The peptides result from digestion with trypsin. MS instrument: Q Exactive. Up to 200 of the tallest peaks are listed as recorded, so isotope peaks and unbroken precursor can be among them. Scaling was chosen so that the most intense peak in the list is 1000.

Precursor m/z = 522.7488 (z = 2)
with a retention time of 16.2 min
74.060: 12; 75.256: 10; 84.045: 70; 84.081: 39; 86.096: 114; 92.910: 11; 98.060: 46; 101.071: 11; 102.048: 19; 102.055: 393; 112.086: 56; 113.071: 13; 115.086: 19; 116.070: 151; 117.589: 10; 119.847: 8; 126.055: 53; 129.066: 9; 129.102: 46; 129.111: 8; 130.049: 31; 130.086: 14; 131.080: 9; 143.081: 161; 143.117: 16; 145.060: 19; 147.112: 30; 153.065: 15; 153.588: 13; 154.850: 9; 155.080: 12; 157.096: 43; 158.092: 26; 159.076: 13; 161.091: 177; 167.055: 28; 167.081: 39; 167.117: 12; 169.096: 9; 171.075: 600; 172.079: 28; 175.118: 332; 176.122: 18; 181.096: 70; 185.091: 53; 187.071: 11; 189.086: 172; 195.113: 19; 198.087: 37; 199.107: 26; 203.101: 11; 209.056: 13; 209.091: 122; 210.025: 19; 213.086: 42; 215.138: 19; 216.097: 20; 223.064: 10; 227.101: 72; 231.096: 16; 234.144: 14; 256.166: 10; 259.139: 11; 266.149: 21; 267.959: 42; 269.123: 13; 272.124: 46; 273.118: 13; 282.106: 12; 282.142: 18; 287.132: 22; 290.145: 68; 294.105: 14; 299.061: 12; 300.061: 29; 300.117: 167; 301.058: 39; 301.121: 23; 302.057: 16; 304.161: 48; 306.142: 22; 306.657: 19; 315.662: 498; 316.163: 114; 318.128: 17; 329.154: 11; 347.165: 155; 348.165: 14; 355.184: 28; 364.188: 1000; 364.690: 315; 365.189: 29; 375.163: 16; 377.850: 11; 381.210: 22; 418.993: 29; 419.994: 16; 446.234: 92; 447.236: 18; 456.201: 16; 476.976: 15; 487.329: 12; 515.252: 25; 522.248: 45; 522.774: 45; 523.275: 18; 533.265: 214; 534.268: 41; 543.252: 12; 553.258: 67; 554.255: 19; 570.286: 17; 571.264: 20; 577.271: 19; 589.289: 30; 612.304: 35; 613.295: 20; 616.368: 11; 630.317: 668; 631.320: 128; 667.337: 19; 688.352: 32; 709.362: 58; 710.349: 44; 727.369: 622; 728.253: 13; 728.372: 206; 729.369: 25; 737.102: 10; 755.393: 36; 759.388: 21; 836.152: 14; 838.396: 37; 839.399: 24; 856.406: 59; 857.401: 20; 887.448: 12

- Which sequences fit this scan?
  STEPPSVGDR
Certainty: confident

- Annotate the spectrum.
  74.060 [imm T] | 84.045 [imm E-H2O] | 102.055 [imm E] | 112.086 [imm R-NH3] | 129.102 [int(VG-CO)] | 129.111 [imm R] | 157.096 [int(VG)] | 158.092 [y1-NH3] | 161.091 [a2] | 167.081 [int(PS-H2O)] | 167.117 [int(PP-CO)] | 171.075 [b2-H2O] | 172.079 [b2-H2O 13C] | 175.118 [y1] | 176.122 [y1 13C] | 185.091 [int(PS)] | 189.086 [b2] | 195.113 [int(PP)] | 199.107 [int(EP-CO)] | 203.101 [int(TE-CO)] | 209.091 [int(EP-H2O)] | 213.086 [int(TE-H2O)] | 227.101 [int(EP)] | 231.096 [int(TE)] | 272.124 [int(VGD)] | 273.118 [y2-NH3] | 282.142 [int(PPS)] | 290.145 [y2] | 300.117 [b3-H2O] | 301.121 [b3-H2O 13C] | 306.657 [y6-H2O(2+)] | 315.662 [y6(2+)] | 316.163 [y6(2+) 13C] | 318.128 [b3] | 329.154 [y3-H2O] | 347.165 [y3] | 355.184 [y7-H2O(2+)] | 364.188 [y7(2+)] | 364.690 [y7(2+) 13C] | 365.189 [y7(2+) 13C2] | 381.210 [int(PPSV)] | 446.234 [y4] | 447.236 [y4 13C] | 515.252 [y5-H2O] | 533.265 [y5] | 534.268 [y5 13C] | 553.258 [int(PPSVGD)] | 612.304 [y6-H2O] | 613.295 [y6-NH3] | 630.317 [y6] | 631.320 [y6 13C] | 709.362 [y7-H2O] | 710.349 [y7-NH3] | 727.369 [y7] | 728.372 [y7 13C] | 729.369 [y7 13C2] | 838.396 [y8-H2O] | 839.399 [y8-H2O 13C] | 856.406 [y8]